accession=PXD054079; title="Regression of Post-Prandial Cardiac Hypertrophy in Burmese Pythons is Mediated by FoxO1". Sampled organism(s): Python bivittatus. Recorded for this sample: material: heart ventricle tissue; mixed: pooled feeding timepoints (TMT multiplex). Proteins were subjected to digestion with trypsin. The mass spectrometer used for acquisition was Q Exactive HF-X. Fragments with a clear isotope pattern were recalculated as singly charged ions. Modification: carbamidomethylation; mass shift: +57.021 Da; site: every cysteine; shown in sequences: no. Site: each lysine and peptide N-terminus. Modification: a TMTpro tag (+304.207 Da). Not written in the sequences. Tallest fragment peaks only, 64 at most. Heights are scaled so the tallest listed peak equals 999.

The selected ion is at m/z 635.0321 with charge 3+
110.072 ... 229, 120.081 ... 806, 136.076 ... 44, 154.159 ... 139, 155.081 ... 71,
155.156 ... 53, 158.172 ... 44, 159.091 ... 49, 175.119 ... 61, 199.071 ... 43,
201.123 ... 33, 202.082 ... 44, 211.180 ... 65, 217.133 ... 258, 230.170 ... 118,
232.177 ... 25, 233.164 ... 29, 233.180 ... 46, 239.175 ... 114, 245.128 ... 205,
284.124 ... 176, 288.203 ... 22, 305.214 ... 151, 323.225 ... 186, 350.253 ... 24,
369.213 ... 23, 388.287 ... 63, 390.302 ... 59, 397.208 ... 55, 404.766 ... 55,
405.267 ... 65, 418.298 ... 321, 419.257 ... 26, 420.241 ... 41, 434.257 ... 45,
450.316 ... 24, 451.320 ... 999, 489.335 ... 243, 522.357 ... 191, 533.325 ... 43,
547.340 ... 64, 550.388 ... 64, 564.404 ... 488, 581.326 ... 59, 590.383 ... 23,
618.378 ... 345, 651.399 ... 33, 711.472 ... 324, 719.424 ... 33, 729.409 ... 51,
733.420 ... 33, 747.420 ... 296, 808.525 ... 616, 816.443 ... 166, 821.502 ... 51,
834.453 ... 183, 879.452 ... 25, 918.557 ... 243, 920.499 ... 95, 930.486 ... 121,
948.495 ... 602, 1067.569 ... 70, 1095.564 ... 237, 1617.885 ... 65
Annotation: 451.320 -> y1, 120.081 -> imm(F), 808.525 -> y4, 948.495 -> b6, 564.404 -> y2, 618.378 -> b3, 711.472 -> y3, 418.298 -> b1, 747.420 -> b4, 217.133 -> int(FP-CO), 489.335 -> b2, 1095.564 -> b7, 245.128 -> int(FP), 834.453 -> b5, 816.443 -> b5-H2O, 305.214 -> intact tag, 930.486 -> b6-H2O, 920.499 -> a6, 1067.569 -> a7, 390.302 -> a1, 404.766 -> y4++, 729.409 -> b4-H2O, 202.082 -> int(SN), 719.424 -> a4, 590.383 -> a3
Suggested sequence: IAEESNFPFIK [confident]
PTMs: only the fixed ones
Calculated mass: 1902.0748 Da
Error: -0.2 ppm
Backbone bonds with an ion: 10 of 10
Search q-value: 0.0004
Organism: Python bivittatus
Residues the ladder does not order: none